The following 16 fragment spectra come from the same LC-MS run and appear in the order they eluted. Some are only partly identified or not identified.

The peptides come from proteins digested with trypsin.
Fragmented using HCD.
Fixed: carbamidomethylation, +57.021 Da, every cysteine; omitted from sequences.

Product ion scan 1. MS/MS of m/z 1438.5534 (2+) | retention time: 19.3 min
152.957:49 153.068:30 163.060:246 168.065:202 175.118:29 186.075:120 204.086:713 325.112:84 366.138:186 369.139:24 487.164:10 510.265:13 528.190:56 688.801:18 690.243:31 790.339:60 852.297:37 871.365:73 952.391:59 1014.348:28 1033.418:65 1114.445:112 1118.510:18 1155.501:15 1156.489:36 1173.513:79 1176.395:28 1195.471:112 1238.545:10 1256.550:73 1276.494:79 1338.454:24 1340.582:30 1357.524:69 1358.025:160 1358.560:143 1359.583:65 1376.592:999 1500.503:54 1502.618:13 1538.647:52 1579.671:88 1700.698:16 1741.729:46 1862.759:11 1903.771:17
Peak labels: 175.118: y1 +R | 510.265: y4 +STF | 369.139: b3-H2O | 168.065: oxonium HexNAc-2H2O | 186.075: oxonium HexNAc-H2O | 204.086: oxonium HexNAc | 366.138: oxonium HexHexNAc | 528.190: oxonium Hex2HexNAc | 688.801: Y1^2 | 790.339: Y2^2 | 871.365: Y3^2 | 952.391: Y4^2 | 1033.418: Y5^2 | 1173.513: Y0 | 1376.592: Y1 | 1579.671: Y2 | 1741.729: Y3 | 1903.771: Y4
ID: EEQYN(HexNAc2Hex8)STFR
Probability correct: 90%

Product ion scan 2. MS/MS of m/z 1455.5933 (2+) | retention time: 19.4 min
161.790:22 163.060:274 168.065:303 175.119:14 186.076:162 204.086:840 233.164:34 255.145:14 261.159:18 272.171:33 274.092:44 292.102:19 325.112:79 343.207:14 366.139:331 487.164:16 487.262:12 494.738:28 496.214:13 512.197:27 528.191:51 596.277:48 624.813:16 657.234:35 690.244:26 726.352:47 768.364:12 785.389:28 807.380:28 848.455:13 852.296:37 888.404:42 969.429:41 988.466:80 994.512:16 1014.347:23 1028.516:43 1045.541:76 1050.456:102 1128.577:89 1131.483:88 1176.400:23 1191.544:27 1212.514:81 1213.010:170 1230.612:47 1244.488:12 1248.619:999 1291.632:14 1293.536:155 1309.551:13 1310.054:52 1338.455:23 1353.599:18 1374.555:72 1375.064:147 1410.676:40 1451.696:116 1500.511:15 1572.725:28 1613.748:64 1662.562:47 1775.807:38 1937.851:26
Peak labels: 175.119: y1 +R | 272.171: y2 +P | 343.207: y3 +A | 487.262: y5 +GS | 785.389: y8 +PSN | 261.159: b2 +FL | 255.145: y2-NH3 | 768.364: y8-NH3 | 233.164: a2 | 168.065: oxonium HexNAc-2H2O | 186.076: oxonium HexNAc-H2O | 204.086: oxonium HexNAc | 366.139: oxonium HexHexNAc | 528.191: oxonium Hex2HexNAc | 624.813: Y1^2 | 726.352: Y2^2 | 807.380: Y3^2 | 888.404: Y4^2 | 969.429: Y5^2 | 1045.541: Y0 | 1248.619: Y1 | 1451.696: Y2 | 1613.748: Y3 | 1775.807: Y4 | 1937.851: Y5
ID: FLPSNGSAPR plus an N-glycan near 1865 Da; its composition is open
Probability correct: 90%

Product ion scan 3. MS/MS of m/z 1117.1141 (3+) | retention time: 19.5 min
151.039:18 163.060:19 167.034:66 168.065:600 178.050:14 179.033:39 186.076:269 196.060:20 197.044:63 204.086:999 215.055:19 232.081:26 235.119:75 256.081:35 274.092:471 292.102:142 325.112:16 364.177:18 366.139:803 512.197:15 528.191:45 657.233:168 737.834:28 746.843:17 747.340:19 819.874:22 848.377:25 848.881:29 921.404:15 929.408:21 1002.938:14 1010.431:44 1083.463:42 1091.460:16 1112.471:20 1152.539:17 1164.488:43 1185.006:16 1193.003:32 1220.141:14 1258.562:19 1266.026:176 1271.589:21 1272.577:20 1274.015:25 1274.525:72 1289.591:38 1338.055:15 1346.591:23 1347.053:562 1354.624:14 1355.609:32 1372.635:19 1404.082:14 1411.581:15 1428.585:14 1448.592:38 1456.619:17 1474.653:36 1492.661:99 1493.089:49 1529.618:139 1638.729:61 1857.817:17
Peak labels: 1152.539: y10 | 235.119: b2 +HP | 364.177: b3-H2O | 168.065: oxonium HexNAc-2H2O | 186.076: oxonium HexNAc-H2O | 204.086: oxonium HexNAc | 274.092: oxonium NeuAc-H2O | 292.102: oxonium NeuAc | 366.139: oxonium HexHexNAc | 512.197: oxonium HexHexNAcFuc | 528.191: oxonium Hex2HexNAc | 657.233: oxonium HexHexNAcNeuAc | 746.843: Y1^2 | 819.874: Y1+Fuc^2 | 848.377: Y2^2 | 921.404: Y2+Fuc^2 | 929.408: Y3^2 | 1010.431: Y4^2 | 1091.460: Y5^2 | 1289.591: Y0 | 1492.661: Y1 | 1638.729: Y1+Fuc | 1857.817: Y3 | 747.340: Y1^2 M+1 | 848.881: Y2^2 M+1
ID: HPFTGDN(HexNAc4Hex5Fuc1NeuAc1)CTIK
Probability correct: 90%

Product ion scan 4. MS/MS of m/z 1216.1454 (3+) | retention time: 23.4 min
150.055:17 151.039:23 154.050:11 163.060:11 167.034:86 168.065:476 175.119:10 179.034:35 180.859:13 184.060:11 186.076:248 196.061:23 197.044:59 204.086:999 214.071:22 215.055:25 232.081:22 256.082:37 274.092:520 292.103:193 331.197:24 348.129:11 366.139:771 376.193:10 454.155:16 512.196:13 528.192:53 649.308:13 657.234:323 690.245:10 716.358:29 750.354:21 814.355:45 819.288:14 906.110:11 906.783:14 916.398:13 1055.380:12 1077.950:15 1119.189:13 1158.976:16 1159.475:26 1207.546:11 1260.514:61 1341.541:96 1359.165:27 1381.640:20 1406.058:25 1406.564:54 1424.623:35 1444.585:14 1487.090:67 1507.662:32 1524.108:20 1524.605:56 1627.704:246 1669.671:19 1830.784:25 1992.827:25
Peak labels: none
ID: none found

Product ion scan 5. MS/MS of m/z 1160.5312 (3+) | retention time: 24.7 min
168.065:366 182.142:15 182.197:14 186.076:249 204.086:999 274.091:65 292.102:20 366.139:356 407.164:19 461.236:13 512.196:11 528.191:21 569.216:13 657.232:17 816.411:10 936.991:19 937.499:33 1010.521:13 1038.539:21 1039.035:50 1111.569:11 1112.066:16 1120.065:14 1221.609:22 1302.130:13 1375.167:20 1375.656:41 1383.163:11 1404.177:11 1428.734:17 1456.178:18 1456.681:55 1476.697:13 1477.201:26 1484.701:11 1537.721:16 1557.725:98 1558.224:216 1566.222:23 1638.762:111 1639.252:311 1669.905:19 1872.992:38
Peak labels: none
ID: no peptide assigned

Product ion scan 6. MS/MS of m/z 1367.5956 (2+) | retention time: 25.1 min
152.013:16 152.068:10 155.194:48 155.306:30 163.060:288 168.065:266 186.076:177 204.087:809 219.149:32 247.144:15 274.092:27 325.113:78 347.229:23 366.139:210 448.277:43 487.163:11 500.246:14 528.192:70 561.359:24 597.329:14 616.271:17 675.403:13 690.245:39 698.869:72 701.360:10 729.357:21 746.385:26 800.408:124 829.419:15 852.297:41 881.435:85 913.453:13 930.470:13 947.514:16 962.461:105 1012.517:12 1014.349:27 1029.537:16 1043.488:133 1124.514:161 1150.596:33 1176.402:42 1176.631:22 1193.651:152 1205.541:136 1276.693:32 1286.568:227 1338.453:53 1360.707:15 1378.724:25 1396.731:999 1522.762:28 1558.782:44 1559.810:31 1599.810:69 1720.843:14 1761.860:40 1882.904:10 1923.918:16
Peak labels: 347.229: y3 +TVK | 448.277: y4 +T | 561.359: y5 +L | 675.403: y6 +N | 947.514: y9 +GSQ | 247.144: b2 +VF | 746.385: b7 | 616.271: b6-NH3 | 729.357: b7-NH3 | 829.419: b8-H2O | 930.470: b9-H2O | 1029.537: b10-H2O | 219.149: a2 | 168.065: oxonium HexNAc-2H2O | 186.076: oxonium HexNAc-H2O | 204.087: oxonium HexNAc | 366.139: oxonium HexHexNAc | 528.192: oxonium Hex2HexNAc | 597.329: Y0^2 | 698.869: Y1^2 | 800.408: Y2^2 | 881.435: Y3^2 | 962.461: Y4^2 | 1043.488: Y5^2 | 1193.651: Y0 | 1396.731: Y1 | 1599.810: Y2 | 1761.860: Y3 | 1923.918: Y4
ID: VFGSQN(HexNAc2Hex7)LTTVK
Probability correct: 90%

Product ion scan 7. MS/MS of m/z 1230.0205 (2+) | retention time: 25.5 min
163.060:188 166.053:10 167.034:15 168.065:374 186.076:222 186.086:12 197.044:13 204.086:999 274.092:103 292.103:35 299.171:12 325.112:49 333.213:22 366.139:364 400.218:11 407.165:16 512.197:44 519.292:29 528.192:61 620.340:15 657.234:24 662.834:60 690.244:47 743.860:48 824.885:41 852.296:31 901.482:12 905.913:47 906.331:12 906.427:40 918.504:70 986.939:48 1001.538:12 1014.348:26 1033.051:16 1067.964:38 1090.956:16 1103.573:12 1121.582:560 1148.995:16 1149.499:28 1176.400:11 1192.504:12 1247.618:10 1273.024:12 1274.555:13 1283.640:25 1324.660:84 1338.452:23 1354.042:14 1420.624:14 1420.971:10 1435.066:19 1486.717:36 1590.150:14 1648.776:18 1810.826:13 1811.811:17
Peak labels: 333.213: y3 +SVK | 519.292: y4 +W | 620.340: y5 +T | 186.086: b2 +AN | 299.171: b3 +L | 400.218: b4 +T | 168.065: oxonium HexNAc-2H2O | 186.076: oxonium HexNAc-H2O | 204.086: oxonium HexNAc | 366.139: oxonium HexHexNAc | 528.192: oxonium Hex2HexNAc | 662.834: Y2^2 | 743.860: Y3^2 | 824.885: Y4^2 | 905.913: Y5^2 | 918.504: Y0 | 1121.582: Y1 | 1324.660: Y2 | 1486.717: Y3 | 1648.776: Y4 | 1810.826: Y5
ID: ANLTWSVK with an N-glycan of about 1541 Da, composition not settled
Probability correct: 90%

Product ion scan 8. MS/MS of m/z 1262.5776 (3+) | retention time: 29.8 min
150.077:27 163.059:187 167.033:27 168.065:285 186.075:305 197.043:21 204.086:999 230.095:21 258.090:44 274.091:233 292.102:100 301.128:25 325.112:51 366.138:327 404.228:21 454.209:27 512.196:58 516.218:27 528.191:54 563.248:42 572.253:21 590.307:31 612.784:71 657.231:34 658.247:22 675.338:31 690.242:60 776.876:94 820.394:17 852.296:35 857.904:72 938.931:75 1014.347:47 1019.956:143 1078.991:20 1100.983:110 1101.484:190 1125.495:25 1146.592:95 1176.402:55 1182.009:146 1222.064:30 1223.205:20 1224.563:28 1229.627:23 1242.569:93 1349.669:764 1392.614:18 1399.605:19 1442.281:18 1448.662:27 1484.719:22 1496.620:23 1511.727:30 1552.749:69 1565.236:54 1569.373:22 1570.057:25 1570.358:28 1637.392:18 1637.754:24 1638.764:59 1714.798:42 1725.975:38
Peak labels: none
ID: unidentified

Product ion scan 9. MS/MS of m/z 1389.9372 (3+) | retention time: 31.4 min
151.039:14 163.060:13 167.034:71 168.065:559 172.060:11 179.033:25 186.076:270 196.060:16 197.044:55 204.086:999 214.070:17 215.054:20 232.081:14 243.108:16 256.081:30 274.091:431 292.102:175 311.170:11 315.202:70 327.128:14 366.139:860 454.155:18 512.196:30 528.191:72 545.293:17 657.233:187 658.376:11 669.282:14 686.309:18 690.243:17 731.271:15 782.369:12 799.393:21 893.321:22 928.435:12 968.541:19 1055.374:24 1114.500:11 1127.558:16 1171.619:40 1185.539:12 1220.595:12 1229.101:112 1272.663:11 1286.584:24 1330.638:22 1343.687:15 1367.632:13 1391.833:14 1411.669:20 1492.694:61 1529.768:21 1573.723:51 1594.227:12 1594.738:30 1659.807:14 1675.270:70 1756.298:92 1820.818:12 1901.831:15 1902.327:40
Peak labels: 315.202: y3 +PAK | 545.293: y5 +TE | 658.376: y6 +L | 968.541: y9 +PVN | 686.309: b7 | 799.393: b8 +I | 928.435: b9 +E | 1114.500: b11 +GE | 1185.539: b12 +A | 1286.584: b13 +T | 327.128: b4-H2O | 669.282: b7-NH3 | 782.369: b8-NH3 | 168.065: oxonium HexNAc-2H2O | 186.076: oxonium HexNAc-H2O | 204.086: oxonium HexNAc | 274.091: oxonium NeuAc-H2O | 292.102: oxonium NeuAc | 366.139: oxonium HexHexNAc | 528.191: oxonium Hex2HexNAc | 657.233: oxonium HexHexNAcNeuAc | 1127.558: Y0^2 | 1229.101: Y1^2 | 1330.638: Y2^2 | 1411.669: Y3^2 | 1492.694: Y4^2 | 1573.723: Y5^2 | 243.108: int(NQ) | 311.170: int(PVN)
ID: ADGTVNQIEGEATPVNLTEPAK plus an N-glycan near 1914 Da; its composition is open
Probability correct: 90%

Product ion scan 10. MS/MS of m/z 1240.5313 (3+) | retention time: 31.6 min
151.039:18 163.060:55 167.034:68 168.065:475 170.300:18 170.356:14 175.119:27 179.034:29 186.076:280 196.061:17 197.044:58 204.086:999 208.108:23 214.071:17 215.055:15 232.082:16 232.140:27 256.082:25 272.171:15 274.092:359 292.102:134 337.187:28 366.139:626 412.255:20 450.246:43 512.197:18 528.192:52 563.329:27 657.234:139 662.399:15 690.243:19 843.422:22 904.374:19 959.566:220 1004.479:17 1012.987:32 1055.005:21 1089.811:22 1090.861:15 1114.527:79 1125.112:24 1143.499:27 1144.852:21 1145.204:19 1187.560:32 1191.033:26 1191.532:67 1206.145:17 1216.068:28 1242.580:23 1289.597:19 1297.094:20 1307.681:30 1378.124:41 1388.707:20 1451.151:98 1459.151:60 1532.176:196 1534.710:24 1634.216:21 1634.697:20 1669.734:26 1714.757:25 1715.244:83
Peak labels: 175.119: y1 +R | 232.140: y2 +G | 450.246: y4 +AF | 563.329: y5 +I | 662.399: y6 +V | 959.566: y9 +PSL | 168.065: oxonium HexNAc-2H2O | 186.076: oxonium HexNAc-H2O | 204.086: oxonium HexNAc | 274.092: oxonium NeuAc-H2O | 292.102: oxonium NeuAc | 366.139: oxonium HexHexNAc | 512.197: oxonium HexHexNAcFuc | 528.192: oxonium Hex2HexNAc | 657.234: oxonium HexHexNAcNeuAc | 1012.987: Y0^2 | 1114.527: Y1^2 | 1187.560: Y1+Fuc^2 | 1216.068: Y2^2 | 1297.094: Y3^2 | 1378.124: Y4^2 | 1459.151: Y5^2
ID: SSCGKEN(HexNAc3Hex4Fuc1NeuAc1)TSDPSLVIAFGR
Probability correct: 90%

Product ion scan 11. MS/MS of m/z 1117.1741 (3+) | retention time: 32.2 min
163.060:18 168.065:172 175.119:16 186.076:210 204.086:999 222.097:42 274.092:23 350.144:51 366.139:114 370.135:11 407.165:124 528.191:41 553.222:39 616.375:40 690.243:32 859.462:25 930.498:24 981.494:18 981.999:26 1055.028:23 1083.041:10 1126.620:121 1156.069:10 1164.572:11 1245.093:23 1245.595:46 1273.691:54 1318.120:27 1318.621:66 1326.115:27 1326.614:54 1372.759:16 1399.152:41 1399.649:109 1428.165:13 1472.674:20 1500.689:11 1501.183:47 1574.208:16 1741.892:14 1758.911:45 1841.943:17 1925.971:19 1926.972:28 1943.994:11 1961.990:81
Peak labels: 175.119: y1 +R | 616.375: y5 | 859.462: y8 +GAD | 930.498: y9 +A | 1126.620: y11 +PV | 1273.691: y12 +F | 1372.759: y13 +V | 370.135: b5-NH3 | 168.065: oxonium HexNAc-2H2O | 186.076: oxonium HexNAc-H2O | 204.086: oxonium HexNAc | 366.139: oxonium HexHexNAc | 528.191: oxonium Hex2HexNAc | 981.494: Y1^2 | 1083.041: Y2^2 | 1156.069: Y2+Fuc^2 | 1245.093: Y4^2 | 1326.115: Y5^2 | 1758.911: Y0 | 1961.990: Y1 | 981.999: Y1^2 M+1 | 1245.595: Y4^2 M+1 | 1326.614: Y5^2 M+1
ID: NGSGAVFPVAGADVQTLR plus an N-glycan near 1591 Da; its composition is open
Probability correct: 90%

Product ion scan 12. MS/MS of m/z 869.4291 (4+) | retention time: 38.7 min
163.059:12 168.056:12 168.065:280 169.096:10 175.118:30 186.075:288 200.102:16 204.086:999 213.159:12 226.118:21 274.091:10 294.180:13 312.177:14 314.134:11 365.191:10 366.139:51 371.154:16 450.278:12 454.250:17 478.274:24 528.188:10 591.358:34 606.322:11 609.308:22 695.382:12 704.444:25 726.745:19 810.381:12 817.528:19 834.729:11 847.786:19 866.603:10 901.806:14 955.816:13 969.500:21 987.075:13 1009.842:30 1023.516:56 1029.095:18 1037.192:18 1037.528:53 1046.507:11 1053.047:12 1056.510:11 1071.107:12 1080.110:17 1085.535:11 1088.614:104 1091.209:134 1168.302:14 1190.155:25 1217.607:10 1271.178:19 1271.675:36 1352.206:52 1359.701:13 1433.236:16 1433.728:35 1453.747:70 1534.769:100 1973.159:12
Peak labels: 175.118: y1 +R | 312.177: y2 +H | 454.250: y4 +AA | 478.274: b4 | 591.358: b5 +L | 704.444: b6 +L | 817.528: b7 +L | 450.278: a4 | 168.065: oxonium HexNAc-2H2O | 186.075: oxonium HexNAc-H2O | 204.086: oxonium HexNAc | 366.139: oxonium HexHexNAc | 528.188: oxonium Hex2HexNAc | 847.786: Y3^3 | 901.806: Y4^3 | 955.816: Y5^3 | 987.075: Y0^2 | 1088.614: Y1^2 | 1190.155: Y2^2 | 1271.178: Y3^2 | 1352.206: Y4^2 | 1433.236: Y5^2 | 365.191: int(LNH) | 1271.675: Y3^2 M+1 | 1433.728: Y5^2 M+1
ID: ILNHLLLFVN(HexNAc5Hex3)QTLAAHR
Probability correct: 90%

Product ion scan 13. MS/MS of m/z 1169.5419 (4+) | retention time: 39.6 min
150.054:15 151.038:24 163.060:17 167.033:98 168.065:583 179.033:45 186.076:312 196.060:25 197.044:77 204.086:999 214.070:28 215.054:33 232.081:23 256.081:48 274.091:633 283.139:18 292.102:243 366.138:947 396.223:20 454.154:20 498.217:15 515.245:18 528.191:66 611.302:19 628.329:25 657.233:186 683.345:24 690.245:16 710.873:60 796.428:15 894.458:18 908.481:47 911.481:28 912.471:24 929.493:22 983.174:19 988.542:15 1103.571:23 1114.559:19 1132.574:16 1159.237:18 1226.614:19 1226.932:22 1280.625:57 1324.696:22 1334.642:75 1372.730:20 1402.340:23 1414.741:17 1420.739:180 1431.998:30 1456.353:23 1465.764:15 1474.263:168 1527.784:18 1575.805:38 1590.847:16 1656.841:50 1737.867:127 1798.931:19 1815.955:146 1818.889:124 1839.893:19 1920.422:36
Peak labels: 683.345: y6 | 796.428: y7 +L | 1420.739: y13 | 710.873: y13^2 | 1590.847: y15 +GL | 1815.955: y17 +PQ | 908.481: y17^2 | 515.245: b5 | 628.329: b6 +I | 929.493: b9 +TSI | 1324.696: b13 | 1798.931: y17-NH3 | 498.217: b5-NH3 | 611.302: b6-NH3 | 911.481: b9-H2O | 912.471: b9-NH3 | 168.065: oxonium HexNAc-2H2O | 186.076: oxonium HexNAc-H2O | 204.086: oxonium HexNAc | 366.138: oxonium HexHexNAc | 528.191: oxonium Hex2HexNAc | 983.174: Y1^3 | 1372.730: Y0^2 | 1474.263: Y1^2 | 1575.805: Y2^2 | 1656.841: Y3^2 | 1737.867: Y4^2 | 1818.889: Y5^2 | 283.139: int(PQG) | 396.223: int(IPQG)
ID: IADTNITSIPQGLPPSLTELHLDGNK carrying about 1931 Da of N-glycan of unsettled composition
Probability correct: 90%

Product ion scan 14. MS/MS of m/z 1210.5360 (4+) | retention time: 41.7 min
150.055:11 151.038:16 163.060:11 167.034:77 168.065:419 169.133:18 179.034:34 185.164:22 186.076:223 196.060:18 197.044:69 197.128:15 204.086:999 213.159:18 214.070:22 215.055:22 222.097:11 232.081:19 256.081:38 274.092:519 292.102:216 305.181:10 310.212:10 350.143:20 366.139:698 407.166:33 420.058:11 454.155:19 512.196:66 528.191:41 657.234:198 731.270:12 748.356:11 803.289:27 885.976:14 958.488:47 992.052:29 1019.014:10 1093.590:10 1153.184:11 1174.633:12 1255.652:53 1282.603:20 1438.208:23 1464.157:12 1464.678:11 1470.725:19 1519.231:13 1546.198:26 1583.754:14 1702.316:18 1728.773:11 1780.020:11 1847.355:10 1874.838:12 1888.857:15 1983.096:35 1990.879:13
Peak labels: none
ID: no confident match

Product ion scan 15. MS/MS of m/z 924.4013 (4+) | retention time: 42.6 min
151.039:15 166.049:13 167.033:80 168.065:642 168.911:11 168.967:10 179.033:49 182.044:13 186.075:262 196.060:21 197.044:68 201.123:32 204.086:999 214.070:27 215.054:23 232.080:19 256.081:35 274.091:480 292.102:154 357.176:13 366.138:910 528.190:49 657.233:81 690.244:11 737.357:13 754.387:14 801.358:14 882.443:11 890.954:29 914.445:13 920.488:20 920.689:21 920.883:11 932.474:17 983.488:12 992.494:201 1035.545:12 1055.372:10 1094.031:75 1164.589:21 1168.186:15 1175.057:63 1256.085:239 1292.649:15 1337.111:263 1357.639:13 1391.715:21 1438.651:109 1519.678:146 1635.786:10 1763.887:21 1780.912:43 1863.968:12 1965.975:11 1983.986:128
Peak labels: 754.387: y6 | 357.176: b3 +DLQ | 801.358: b7 | 914.445: b8 +I | 1164.589: b10 +LH | 1292.649: b11 +Q | 1391.715: b12 +V | 737.357: y6-NH3 | 201.123: a2 | 168.065: oxonium HexNAc-2H2O | 186.075: oxonium HexNAc-H2O | 204.086: oxonium HexNAc | 274.091: oxonium NeuAc-H2O | 292.102: oxonium NeuAc | 366.138: oxonium HexHexNAc | 528.190: oxonium Hex2HexNAc | 657.233: oxonium HexHexNAcNeuAc | 890.954: Y0^2 | 992.494: Y1^2 | 1094.031: Y2^2 | 1175.057: Y3^2 | 1256.085: Y4^2 | 1337.111: Y5^2 | 1780.912: Y0 | 1983.986: Y1
ID: DLQSLEDILHQVEN(HexNAc4Hex5NeuAc1)K
Probability correct: 90%

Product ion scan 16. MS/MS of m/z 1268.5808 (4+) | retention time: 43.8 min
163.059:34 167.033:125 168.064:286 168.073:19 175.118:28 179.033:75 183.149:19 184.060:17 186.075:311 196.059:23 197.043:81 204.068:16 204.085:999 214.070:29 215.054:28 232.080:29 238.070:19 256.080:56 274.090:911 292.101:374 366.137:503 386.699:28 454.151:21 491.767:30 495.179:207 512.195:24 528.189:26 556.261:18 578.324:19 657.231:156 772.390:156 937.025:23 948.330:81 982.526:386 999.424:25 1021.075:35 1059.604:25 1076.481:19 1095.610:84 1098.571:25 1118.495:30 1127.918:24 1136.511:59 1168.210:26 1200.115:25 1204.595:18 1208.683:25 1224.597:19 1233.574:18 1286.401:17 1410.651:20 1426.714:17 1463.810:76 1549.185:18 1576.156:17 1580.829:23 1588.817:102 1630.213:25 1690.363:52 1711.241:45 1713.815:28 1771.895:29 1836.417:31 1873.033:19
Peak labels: none
ID: unknown